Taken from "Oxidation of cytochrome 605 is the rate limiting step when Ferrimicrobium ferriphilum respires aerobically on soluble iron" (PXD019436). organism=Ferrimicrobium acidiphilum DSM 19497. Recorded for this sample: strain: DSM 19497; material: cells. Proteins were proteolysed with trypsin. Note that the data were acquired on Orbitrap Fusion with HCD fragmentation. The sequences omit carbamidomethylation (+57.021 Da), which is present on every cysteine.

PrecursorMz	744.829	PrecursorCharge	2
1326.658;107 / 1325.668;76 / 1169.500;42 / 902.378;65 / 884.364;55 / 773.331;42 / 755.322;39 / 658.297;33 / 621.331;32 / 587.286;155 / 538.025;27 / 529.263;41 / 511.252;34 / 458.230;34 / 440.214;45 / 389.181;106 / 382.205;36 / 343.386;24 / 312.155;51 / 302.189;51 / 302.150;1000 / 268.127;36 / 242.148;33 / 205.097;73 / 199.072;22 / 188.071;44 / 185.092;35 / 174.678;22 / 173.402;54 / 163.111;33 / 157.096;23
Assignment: ESIQAEDEPTSPW
How sure: confident
Alternatives: n/a
Molecular formula: C64H93N15O26
Calculated monoisotopic mass: 1487.6416 Da
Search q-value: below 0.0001
From protein: ATP-binding protein (FEAC_07720, A0A0D8FVM5)
Residues: 415-427
Precursor neutral mass: 1487.643 Da
Annotation: 157.096 = internal-SP-CO; 185.092 = internal-SP; 199.072 = b2-H2O; 205.097 = y1; 242.148 = internal-IQ; 302.150 = y2; 312.155 = b3-H2O; 389.181 = y3; 440.214 = b4-H2O; 458.230 = b4; 511.252 = b5-H2O; 529.263 = b5; 587.286 = y5; 658.297 = b6; 755.322 = b7-H2O; 773.331 = b7; 884.364 = b8-H2O; 902.378 = b8; 1169.500 = b11-H2O